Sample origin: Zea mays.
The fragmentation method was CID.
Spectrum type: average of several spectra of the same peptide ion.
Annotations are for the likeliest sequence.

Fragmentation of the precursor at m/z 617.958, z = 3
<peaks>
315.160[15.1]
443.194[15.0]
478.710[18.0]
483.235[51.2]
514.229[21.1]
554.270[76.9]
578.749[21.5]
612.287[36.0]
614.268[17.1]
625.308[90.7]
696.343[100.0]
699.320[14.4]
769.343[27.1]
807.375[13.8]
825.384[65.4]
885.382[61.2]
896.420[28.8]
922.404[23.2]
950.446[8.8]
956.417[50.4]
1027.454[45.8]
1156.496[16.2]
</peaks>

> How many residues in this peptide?
Residues: 19.

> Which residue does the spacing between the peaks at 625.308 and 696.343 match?
They sit 71.035 apart, and that matches alanine (A) (residue mass 71.037).

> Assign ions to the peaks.
m/z 483.235: y4
m/z 554.270: y5 +A
m/z 625.308: y6 +A
m/z 696.343: y7 +A
m/z 825.384: y8 +E
m/z 896.420: y9 +A
m/z 769.343: y16(2+)
m/z 315.160: b3 +KAD
m/z 612.287: b6 +PAE
m/z 699.320: b7 +S
m/z 885.382: b9 +AD
m/z 443.194: b9(2+)
m/z 956.417: b10 +A
m/z 478.710: b10(2+)
m/z 1027.454: b11 +A
m/z 514.229: b11(2+)
m/z 1156.496: b12 +E
m/z 578.749: b12(2+)
m/z 614.268: b13(2+) +A
m/z 807.375: y8-18

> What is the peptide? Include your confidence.
KADPAESADAAEAAAGNHR
Assignment confidence: very strong, 99%